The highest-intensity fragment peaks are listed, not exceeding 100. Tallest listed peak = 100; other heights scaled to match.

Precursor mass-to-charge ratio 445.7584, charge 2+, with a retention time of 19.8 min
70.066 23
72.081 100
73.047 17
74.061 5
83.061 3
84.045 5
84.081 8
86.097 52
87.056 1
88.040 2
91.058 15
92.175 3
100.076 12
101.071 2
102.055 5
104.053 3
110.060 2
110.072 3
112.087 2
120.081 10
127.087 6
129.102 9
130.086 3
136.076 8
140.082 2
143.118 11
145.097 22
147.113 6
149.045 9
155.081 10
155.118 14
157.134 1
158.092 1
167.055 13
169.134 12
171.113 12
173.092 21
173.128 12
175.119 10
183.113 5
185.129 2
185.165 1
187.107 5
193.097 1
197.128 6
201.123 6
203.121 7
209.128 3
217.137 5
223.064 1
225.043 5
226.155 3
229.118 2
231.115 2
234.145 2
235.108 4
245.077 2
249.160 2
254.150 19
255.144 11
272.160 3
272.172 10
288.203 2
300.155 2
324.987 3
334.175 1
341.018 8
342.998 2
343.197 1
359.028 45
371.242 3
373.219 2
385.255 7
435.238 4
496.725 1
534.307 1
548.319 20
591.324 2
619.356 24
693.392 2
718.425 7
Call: ATVAYIPR
Assignment confidence: 0.99
Lower-ranked matches: nothing close
Mods: none
Elemental formula: C41H67N11O11
Calculated monoisotopic mass: 889.5022 Da
Precursor error: +0.1 ppm
Matched intensity: 55%
Backbone bonds with an ion: 6 of 7
Organism: Aliivibrio salmonicida
Order not shown by the fragments: A1-T2
Annotation: 70.066 -> P immonium | 72.081 -> V immonium | 74.061 -> T immonium | 86.097 -> L/I immonium | 112.087 -> R-NH3 immonium | 136.076 -> Y immonium | 143.118 -> int VA-CO | 145.097 -> a2 | 155.081 -> b2-H2O | 158.092 -> y1-NH3 | 171.113 -> int VA | 173.092 -> b2 | 173.128 -> int TV-CO | 175.119 -> y1 | 183.113 -> int TV-H2O | 201.123 -> int TV | 235.108 -> int AY | 254.150 -> b3-H2O | 255.144 -> y2-NH3 | 272.160 -> b3 | 272.172 -> y2 | 334.175 -> int VAY | 343.197 -> b4 | 385.255 -> y3 | 548.319 -> y4 | 718.425 -> y6

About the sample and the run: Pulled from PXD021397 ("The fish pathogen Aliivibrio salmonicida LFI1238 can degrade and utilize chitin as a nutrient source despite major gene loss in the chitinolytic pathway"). The biological material was derived from Aliivibrio salmonicida LFI1238. Sample conditions: strain: LFI1238; medium: minimal medium with 1% beta-chitin as sole carbon source; time: mid-exponential phase. Protease for the digest: trypsin. Recorded with HCD fragmentation (instrument: Q Exactive).